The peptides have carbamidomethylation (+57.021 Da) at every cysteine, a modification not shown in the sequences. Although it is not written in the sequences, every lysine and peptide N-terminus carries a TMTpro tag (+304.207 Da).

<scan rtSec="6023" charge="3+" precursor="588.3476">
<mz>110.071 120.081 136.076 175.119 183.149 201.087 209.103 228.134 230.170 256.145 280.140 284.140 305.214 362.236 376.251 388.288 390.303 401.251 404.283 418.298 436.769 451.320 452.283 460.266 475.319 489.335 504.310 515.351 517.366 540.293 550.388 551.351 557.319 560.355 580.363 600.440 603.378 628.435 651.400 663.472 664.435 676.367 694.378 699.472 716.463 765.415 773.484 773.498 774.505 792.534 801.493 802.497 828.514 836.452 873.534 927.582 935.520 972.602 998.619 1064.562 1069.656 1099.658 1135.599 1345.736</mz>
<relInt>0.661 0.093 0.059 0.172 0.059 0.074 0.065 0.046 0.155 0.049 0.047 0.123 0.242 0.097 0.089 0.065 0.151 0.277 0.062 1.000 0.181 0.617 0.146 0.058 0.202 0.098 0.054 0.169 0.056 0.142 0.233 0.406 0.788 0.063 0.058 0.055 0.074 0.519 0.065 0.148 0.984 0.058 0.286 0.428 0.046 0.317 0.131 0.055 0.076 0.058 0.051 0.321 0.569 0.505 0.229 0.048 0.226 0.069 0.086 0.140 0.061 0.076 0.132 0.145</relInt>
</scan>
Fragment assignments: y1 +R = 175.119; y3 +WV = 460.266; y4 +P = 557.319; y5 +H = 694.378; y6 +A = 765.415; y7 +A = 836.452; y8 +V = 935.520; y9 +E = 1064.562; y10 +A = 1135.599; y12 +PL = 1345.736; b1 +L = 418.298; b2 +P = 515.351; b3 +L = 628.435; b4 +A = 699.472; b5 +E = 828.514; b6 +V = 927.582; b7 +A = 998.619; b8 +A = 1069.656; y4-NH3 = 540.293; a1 = 390.303; a3 = 600.440; int AE = 201.087; int AH = 209.103; int PW-CO = 256.145; int AAH = 280.140; int PW = 284.140; immonium H = 110.071; tag ion = 305.214
Sequences that fit:
- LPLAEVAAHPWVR, 0.99
Mods: only the fixed ones
Matched intensity: 57%
Bond coverage: 11 of 12
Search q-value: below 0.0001
From protein: Aurora kinase B (Aurkb, O70126)
Neutral mass: 1762.021 Da
Residues the ladder does not order: W11-V12

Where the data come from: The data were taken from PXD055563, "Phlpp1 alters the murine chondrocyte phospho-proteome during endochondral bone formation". The sample comes from Mus musculus. Recorded for this sample: material: chondrocytes; extract: total protein (unenriched); fraction: 05. The protease used was trypsin. For these measurements the instrument was Orbitrap Fusion Lumos.